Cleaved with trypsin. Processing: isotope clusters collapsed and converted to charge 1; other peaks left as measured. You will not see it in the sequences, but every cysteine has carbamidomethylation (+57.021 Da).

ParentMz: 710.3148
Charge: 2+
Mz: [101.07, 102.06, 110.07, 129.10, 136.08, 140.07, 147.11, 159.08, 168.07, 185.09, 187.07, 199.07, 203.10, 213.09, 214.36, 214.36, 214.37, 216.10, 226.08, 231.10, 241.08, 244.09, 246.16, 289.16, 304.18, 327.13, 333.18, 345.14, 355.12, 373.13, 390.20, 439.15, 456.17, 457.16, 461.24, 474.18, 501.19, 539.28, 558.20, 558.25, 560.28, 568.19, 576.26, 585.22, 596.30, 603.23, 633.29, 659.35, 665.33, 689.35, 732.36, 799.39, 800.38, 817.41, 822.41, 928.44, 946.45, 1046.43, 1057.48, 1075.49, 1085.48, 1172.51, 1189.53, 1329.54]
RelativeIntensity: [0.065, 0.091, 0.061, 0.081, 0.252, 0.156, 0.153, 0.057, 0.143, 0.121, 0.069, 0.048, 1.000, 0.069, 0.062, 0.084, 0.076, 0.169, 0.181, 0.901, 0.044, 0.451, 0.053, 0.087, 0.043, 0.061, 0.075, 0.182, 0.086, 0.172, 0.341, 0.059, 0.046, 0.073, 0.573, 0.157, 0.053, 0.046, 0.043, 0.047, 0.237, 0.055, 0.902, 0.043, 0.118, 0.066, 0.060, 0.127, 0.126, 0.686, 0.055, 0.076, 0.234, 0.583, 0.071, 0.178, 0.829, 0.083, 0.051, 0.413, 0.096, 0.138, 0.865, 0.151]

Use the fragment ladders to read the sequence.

The precursor ion at m/z 710.3148 carries charge 2+, so its neutral mass is 1418.615 Da.

y series (read from the C-terminus; start 19.018, water plus a proton):
y1 147.11: +128.09 = K
y? 333.18: +186.07 = a gap that could be W, or A + D, or E + G
y? 390.20: +57.02 = G
y? 461.24: +71.04 = A
y? 576.26: +115.02 = D
y? 689.35: +113.09 = L/I
y? 817.41: +128.06 = Q
y? 946.45: +129.04 = E
y? 1075.49: +129.04 = E
y? 1189.53: +114.04 = N
From the last y ion to the whole peptide (MH+): 230.09 = a gap that could be E + T, or M + V

b ions in order from the N-terminus, measured from a proton (1.007):
b2 231.10: +230.09 = a gap that could be E + T, or M + V
b3 345.14: +114.04 = N
b4 474.18: +129.04 = E
b5 603.23: +129.05 = E

The steps fix (230.09 Da)NEEQLDAG(186.07 Da)K, where a mass stands for residues that they leave open. Any L could be I.

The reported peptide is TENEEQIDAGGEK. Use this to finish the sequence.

230.09 = TE (calculated 230.090)
186.07 = GE (calculated 186.064)
Its calculated mass is 1418.616 Da, and the precursor gives 1418.615.

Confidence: 0.99
Identified fragments: 203.10 (a_2) | 576.26 (y_6) | 231.10 (b_2) | 1189.53 (y_11) | 946.45 (y_9) | 689.35 (y_7) | 817.41 (y_8) | 461.24 (y_5) | 244.09 (internal EN) | 1075.49 (y_10) | 390.20 (y_4) | 800.38 (y_8-NH3) | 345.14 (b_3) | 226.08 (internal EN-H2O) | 928.44 (y_9-H2O) | 373.13 (internal ENE) | 216.10 (internal EN-CO) | 474.18 (b_4) | 147.11 (y_1) | 1172.51 (y_11-NH3) | 102.06 (imm E) | 355.12 (internal ENE-H2O) | 129.10 (y_1-H2O) | 799.39 (y_8-H2O) | 333.18 (y_3) | 457.16 (b_4-NH3) | 213.09 (b_2-H2O) | 187.07 (internal DA) | 603.23 (b_5) | 101.07 (imm Q) | 327.13 (b_3-H2O) | 159.08 (internal DA-CO) | 501.19 (internal NEEQ) | 1057.48 (y_10-H2O) | 558.25 (y_6-H2O) | 456.17 (b_4-H2O) | 585.22 (b_5-H2O)